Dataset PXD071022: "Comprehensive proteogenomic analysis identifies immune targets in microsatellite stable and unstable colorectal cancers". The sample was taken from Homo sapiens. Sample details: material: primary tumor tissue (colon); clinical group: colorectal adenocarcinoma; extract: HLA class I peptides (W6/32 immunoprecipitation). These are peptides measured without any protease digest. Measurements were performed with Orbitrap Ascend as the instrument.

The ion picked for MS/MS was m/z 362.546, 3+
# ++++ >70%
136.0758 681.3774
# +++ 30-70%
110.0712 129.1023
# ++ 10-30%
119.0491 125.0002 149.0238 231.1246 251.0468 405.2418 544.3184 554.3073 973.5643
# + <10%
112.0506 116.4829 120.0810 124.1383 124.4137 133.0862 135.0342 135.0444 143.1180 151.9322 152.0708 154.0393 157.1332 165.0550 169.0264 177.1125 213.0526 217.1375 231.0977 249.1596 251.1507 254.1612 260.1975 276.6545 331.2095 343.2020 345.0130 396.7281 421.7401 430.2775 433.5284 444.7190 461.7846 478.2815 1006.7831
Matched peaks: 331.2095 (y3), 430.2775 (y4), 544.3184 (y5), 681.3774 (y6), 461.7846 (y8(2+)), 405.2418 (b3), 396.7281 (y7-NH3(2+)), 249.1596 (a2), 110.0712 (Imm-H), 136.0758 (Imm-Y)
Possible identities:
* YLKHNVRGV, probability 0.99
Chemical formula: C49H80N16O12
Theoretical neutral mass: 1084.6142 Da
Intensity explained: 49%
Bond coverage: 5 of 8
Taxon: Homo sapiens